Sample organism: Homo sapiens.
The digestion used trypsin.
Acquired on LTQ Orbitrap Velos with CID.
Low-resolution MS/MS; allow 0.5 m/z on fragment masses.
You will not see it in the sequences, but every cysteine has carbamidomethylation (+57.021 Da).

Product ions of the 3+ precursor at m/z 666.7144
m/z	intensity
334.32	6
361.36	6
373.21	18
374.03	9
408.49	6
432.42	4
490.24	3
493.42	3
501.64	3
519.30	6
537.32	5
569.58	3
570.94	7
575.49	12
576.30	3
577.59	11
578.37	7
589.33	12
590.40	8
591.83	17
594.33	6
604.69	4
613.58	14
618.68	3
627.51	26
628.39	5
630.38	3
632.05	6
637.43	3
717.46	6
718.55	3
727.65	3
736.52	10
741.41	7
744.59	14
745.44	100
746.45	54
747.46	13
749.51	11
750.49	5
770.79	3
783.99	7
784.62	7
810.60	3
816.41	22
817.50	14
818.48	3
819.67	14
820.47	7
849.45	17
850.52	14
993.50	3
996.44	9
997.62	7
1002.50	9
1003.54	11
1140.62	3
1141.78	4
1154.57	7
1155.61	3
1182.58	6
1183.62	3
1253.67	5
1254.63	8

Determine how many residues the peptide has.
The peptide is 17 residues long.

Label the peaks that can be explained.
ion	m/z
y3 +PLK[+4.0251]	361.36
y5 +SA	519.30
y7 +PE	745.44
y7²⁺	373.21
y8 +A	816.41
y9 +W	1002.50
y10²⁺ +F	575.49
y11²⁺ +I	632.05
b4	490.24
b5 +V	589.33
b6 +F	736.52
b7 +I	849.45
b8 +F	996.44
b9 +W	1182.58
b9²⁺	591.83
b10 +A	1253.67
b10²⁺	627.51
b13²⁺ +PES	783.99
b14²⁺ +A	819.67
y6-H2O	630.38
y7 M+1	746.45
y8 M+1	817.50
b8 M+1	997.62
b9 M+1	1183.62

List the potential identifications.
#1 K[+4.0251]EDLVFIFWAPESAPLK[+4.0251] [99%]

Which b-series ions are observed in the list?
b4, b5, b6, b7, b8, b9, b10, b13 and b14.